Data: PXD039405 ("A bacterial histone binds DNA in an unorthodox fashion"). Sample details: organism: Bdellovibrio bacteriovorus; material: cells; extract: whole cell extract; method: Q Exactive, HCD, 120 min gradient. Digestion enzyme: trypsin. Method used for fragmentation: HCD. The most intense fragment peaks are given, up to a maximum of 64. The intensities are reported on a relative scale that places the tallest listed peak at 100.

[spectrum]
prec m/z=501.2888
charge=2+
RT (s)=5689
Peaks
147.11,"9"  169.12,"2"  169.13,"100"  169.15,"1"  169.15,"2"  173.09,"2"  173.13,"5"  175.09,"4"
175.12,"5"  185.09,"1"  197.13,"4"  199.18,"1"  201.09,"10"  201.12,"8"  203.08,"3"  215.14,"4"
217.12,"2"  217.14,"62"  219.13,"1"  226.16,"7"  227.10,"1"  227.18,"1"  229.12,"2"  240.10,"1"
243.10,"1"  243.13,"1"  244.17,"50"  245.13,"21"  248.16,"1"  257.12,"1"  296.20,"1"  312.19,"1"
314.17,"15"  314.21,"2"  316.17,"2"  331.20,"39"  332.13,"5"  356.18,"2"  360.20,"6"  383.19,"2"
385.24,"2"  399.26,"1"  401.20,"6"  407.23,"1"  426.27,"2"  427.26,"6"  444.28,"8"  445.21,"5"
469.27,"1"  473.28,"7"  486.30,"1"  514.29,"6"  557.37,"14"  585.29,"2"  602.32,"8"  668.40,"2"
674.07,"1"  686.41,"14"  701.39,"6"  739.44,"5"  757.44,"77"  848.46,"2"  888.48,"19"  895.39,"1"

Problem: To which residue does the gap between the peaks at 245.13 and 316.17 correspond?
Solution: Observed 71.04, residue mass 71.04, matched to alanine (A).

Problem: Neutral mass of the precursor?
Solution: Multiplying (m/z − 1.00728) by 2 gives a neutral mass of 1000.563 Da.

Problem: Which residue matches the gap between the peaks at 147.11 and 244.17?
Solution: It works out to 97.06, which fits proline (P) (residue mass 97.05).

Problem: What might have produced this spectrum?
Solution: LMAELLSPK
Match confidence: very strong, 99%

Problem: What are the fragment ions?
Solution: 147.11 y1; 173.09 AE-28 internal; 175.09 MA-28 internal; 185.09 SP internal; 199.18 LL-28 internal; 201.09 AE internal; 203.08 MA internal; 215.14 EL-28 internal; 217.14 a2; 226.16 y2-18; 227.18 LL internal; 243.13 EL internal; 244.17 y2; 245.13 b2; 296.20 LLS-18 internal; 314.17 y3-17; 314.21 LLS internal; 316.17 b3; 331.20 y3; 332.13 MAE internal; 426.27 y4-18; 427.26 y4-17; 444.28 y4; 445.21 b4; 557.37 y5; 668.40 y6-18; 686.41 y6; 739.44 y7-18; 757.44 y7; 888.48 y8
Probably mixed in: SLQQQAFVEIGQR (3+, m/z 501.94): 175.12 y1; 201.12 b2; 360.20 y3; 473.28 y4; 602.32 y5; 701.39 y6; 848.46 y7